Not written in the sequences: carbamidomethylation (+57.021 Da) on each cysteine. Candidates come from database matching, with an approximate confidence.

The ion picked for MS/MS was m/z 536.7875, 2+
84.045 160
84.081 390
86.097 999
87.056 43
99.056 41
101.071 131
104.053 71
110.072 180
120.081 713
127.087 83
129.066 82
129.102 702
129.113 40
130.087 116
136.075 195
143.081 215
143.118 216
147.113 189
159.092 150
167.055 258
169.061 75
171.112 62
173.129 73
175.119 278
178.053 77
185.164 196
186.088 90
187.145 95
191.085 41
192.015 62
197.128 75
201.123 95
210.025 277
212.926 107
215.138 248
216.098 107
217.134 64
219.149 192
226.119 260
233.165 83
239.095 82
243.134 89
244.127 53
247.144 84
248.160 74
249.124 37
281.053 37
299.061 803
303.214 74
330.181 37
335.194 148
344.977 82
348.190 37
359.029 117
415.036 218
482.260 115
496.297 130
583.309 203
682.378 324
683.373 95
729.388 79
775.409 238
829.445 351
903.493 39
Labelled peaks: 147.11 y_1 +K; 248.16 y_2 +T; 335.19 y_3 +S; 482.26 y_4 +F; 583.31 y_5 +T; 682.38 y_6 +V; 829.45 y_7 +F; 244.13 b_3 +GSV; 129.10 y_1-H2O; 130.09 y_1-NH3; 226.12 b_3-H2O; 330.18 int. FVT-H2O; 348.19 int. FVT; 84.08 immonium K-NH3; 120.08 immonium F
Best candidate: GSVFVTFSTK [99%]
Modifications: none | Elemental formula: C50H77N11O15 | Mass error: +0.4 ppm | Share of listed intensity explained: 34% | Bonds covered: 7 of 9 | Protein: Uncharacterized protein (DPMN_185310, A0A9D4DK61) | Residues: 362-371 | Species: Dreissena polymorpha | Observed mass: 1071.560 Da

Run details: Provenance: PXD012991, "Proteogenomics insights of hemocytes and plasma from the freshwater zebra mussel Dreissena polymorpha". The sample analysed here came from Dreissena polymorpha. Digest: trypsin. Data were collected on Q Exactive.